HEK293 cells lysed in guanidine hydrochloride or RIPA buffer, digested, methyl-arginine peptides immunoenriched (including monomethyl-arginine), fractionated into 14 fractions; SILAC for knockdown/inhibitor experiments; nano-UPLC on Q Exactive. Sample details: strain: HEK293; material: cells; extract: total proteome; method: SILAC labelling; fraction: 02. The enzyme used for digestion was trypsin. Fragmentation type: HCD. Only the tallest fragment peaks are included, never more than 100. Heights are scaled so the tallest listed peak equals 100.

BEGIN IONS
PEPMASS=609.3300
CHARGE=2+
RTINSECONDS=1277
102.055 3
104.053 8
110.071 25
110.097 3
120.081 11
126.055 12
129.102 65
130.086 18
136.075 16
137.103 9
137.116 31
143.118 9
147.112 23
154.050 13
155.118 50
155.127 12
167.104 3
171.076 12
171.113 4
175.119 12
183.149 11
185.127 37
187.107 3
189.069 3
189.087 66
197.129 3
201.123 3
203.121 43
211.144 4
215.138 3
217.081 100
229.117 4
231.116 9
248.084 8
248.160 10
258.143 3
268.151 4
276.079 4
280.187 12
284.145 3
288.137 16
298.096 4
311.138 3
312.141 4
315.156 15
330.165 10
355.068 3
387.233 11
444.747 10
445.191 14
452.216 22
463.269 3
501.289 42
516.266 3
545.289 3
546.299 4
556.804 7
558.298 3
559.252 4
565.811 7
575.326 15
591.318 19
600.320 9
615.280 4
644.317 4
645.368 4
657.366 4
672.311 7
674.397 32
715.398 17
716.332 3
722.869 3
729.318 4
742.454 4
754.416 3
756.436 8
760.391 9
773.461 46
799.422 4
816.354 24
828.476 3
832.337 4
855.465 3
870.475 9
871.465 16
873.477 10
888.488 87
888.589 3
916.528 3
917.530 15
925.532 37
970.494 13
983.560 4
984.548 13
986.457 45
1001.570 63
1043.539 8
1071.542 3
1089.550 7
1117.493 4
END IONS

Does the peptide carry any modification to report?
None.

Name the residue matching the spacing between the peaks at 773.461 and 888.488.
Between the peaks lies a gap of 115.027, matching aspartate (D), for which the residue mass is 115.027.

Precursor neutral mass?
Using (m/z − 1.00728) × 2, the mass is 1216.645 Da.

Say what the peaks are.
imm E at 102.055; y1-18 at 129.102; y1-17 at 130.086; y1 at 147.112; a2 at 189.087; int LD-28 at 201.123; b2 at 217.081; int LD at 229.117; y2 at 248.160; b3 at 330.165; y7^2+ at 387.233; y8^2+ at 444.747; b4 at 445.191; y9^2+ at 501.289; y10-18^2+ at 556.804; y5-17 at 558.298; y10^2+ at 565.811; y5 at 575.326; precursor-18^2+ at 600.320; y6-17 at 657.366; y6 at 674.397; y7-17 at 756.436; y7 at 773.461; b7 at 799.422; y8-18 at 870.475; y8-17 at 871.465; y8 at 888.488; b9 at 970.494; y9-18 at 983.560; y9-17 at 984.548; y9 at 1001.570; a10 at 1043.539; b10 at 1071.542

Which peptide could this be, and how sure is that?
SELDVVRGNTK
Confidence: probable, 90%

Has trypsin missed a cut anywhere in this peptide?
Total missed: 1 (after R7).

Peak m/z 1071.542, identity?
At m/z 1071.542 the ion is b10, which denotes the first 10 residues (SELDVVRGNT), charge 1+.

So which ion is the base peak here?
m/z 217.081: b2, the first 2 residues (SE), charge 1+.